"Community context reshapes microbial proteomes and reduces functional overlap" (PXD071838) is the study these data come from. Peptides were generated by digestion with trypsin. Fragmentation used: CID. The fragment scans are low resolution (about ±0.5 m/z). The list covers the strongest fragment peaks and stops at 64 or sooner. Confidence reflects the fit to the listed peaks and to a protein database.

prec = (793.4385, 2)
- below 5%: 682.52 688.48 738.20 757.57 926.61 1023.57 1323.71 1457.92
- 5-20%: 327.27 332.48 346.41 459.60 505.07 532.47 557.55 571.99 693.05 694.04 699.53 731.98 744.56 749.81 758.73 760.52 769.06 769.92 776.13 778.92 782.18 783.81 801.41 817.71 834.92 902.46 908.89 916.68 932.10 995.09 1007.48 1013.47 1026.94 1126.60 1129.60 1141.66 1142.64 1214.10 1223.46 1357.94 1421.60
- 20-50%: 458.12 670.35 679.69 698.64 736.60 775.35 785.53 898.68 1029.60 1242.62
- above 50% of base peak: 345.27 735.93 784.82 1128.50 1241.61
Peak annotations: 327.27 (y(3)-H2O+); 345.27 (y(3)+); 458.12 (y(4)+); 557.55 (y(5)+); 670.35 (y(6)+ or b(6)-H2O+); 679.69 (y(12)++); 688.48 (b(6)+); 735.93 (y(13)++); 784.82 (prec-H2O++); 898.68 (y(8)+); 1029.60 (b(9)+); 1128.50 (b(10)+); 1129.60 (b(10)+ isotope); 1141.66 (y(10)+); 1142.64 (y(10)+ isotope); 1223.46 (b(11)-H2O+); 1241.61 (b(11)+); 1242.62 (b(11)+ isotope); 1357.94 (y(12)+); 1421.60 (b(13)-H2O+)
Candidate sequences: {"DLSEDKEVIVIPTK": "confident"}
Elemental formula: C70H120N16O25 | Precursor error: +0.9 ppm | Intensity explained: 60% | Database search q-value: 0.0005 | From protein: DhaL domain-containing protein (SAMN02745229_02239, A0A1M5ZGR2) | Protein positions: 464-477 | Measured neutral mass: 1584.862 Da | Stretches of unproven order: S3-E4, D5-K6, E7-I9, P12-K14